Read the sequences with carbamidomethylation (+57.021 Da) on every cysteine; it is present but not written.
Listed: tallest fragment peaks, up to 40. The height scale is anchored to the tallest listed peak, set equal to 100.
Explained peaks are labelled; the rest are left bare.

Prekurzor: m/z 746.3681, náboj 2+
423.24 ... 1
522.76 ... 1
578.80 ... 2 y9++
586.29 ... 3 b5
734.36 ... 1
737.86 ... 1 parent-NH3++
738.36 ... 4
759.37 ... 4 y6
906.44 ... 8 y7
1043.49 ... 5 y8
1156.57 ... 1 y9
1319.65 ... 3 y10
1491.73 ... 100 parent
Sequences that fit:
1. TAYLHFNENVQR, fairly high, 90%
PTMs: none | Calculated mass: 1490.7266 Da | Precursor error: -3.3 ppm | Share of listed intensity explained: 95% | Bonds covered: 5 of 11 | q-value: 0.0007

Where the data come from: The proteins were cleaved with trypsin. Fragmentation by CID; spectra measured on timsTOF Pro.